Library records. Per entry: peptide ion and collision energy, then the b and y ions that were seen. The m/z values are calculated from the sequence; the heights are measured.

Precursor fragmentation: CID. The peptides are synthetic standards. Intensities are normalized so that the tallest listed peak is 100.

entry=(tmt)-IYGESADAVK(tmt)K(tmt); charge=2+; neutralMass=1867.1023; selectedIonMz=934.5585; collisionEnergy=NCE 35
343.254(5) b1
376.276(8) y1
506.318(5) b2
545.355(1) y6²⁺
588.871(3) y7²⁺
692.382(8) b4
733.534(13) y2
746.924(6) b10²⁺
763.435(10) y10²⁺
779.414(5) b5
832.602(8) y3
903.639(100) y4
965.478(32) b7
1018.666(3) y5
1089.703(3) y6
1135.583(5) b9
1176.735(12) y7
1362.799(3) y9
1525.863(4) y10
END

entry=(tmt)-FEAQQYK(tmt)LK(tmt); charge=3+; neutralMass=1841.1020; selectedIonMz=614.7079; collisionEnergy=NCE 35
376.276(40) y1
377.239(22) b1
423.812(14) y3²⁺
489.360(38) y2
505.344(22) y4²⁺
506.281(55) b2
569.373(17) y5²⁺
577.318(14) b3
633.403(11) y6²⁺
668.921(100) y7²⁺
677.382(76) b7²⁺
705.377(18) b4
733.924(98) b8²⁺
833.435(35) b5
846.618(14) y3
996.499(6) b6
1009.681(7) y4
1137.740(3) y5
END

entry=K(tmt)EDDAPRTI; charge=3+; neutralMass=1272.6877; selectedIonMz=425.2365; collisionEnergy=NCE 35
243.655(17) y4²⁺
279.174(6) y5²⁺
301.671(40) b3²⁺
336.687(7) y6²⁺
359.184(51) b4²⁺
389.251(13) y3
394.201(44) y7²⁺
443.229(7) b6²⁺
486.303(100) y4
487.308(33) b2
521.280(3) b7²⁺
557.341(42) y5
571.804(6) b8²⁺
602.335(14) b3
672.367(19) y6
717.362(4) b4
787.394(1) y7
788.399(3) b5
END

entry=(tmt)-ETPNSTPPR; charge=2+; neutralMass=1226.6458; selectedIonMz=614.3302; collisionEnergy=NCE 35
175.119(8) y1
272.172(15) y2
336.177(5) y6²⁺
359.213(48) b1
369.224(45) y3
384.704(2) y7²⁺
435.227(5) y8²⁺
460.260(49) b2
470.272(21) y4
557.304(29) y5
671.356(14) b4
758.388(23) b5
768.400(72) y7
859.436(100) b6
869.448(66) y8
956.489(8) b7
1053.541(22) b8
END

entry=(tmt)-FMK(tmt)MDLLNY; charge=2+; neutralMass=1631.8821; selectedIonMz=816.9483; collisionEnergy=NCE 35
377.239(3) b1
498.792(3) b4²⁺
508.279(2) b2
556.306(100) b5²⁺
612.848(30) b6²⁺
669.390(43) b7²⁺
726.411(84) b8²⁺
865.537(2) b3
996.578(1) b4
1111.604(4) b5
1125.618(2) y7
1224.688(3) b6
1256.658(3) y8
1337.773(3) b7
END